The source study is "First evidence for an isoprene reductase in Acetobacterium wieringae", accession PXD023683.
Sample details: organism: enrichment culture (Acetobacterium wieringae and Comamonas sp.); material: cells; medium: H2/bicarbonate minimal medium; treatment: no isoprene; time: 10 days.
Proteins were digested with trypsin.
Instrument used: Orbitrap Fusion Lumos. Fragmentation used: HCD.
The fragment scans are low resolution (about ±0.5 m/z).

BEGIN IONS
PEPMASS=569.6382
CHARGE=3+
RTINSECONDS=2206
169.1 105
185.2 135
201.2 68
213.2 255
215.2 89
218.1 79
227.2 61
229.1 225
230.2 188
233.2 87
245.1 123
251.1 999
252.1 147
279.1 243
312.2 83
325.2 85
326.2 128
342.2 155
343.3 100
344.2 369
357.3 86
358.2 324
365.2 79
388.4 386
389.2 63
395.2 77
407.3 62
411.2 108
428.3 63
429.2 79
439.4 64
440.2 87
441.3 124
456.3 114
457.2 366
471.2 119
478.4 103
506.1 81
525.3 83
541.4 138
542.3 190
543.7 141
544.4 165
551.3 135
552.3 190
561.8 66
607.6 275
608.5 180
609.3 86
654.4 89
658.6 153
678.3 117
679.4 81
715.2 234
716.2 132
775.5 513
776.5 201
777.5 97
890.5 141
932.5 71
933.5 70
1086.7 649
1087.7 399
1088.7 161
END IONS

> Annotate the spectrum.
- y2-NH3, 201.2
- y2, 218.1
- a2, 251.1
- b2, 279.1
- y3, 365.2
- y7²⁺, 388.4
- y12³⁺, 439.4
- y4, 478.4
- y12²⁺, 658.6
- y6, 678.3
- y13²⁺, 715.2
- y7, 775.5
- y7 iso1, 776.5
- y8, 890.5
- b8, 932.5
- y10, 1086.7
- y10 iso1, 1087.7

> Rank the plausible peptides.
DYITKPVDPAELFAK (prob. 0.99)

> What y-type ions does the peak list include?
y2, y3, y4, y6, y7, y8, y10, y12 and y13.

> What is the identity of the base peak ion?
Assignment for m/z 251.1: a2, i.e. the first 2 residues (DY), charge 1+, minus CO.

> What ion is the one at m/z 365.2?
The peak at m/z 365.2 is the ion y3, which here means the last 3 residues (FAK), charge 1+.

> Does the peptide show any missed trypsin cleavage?
No missed cleavages.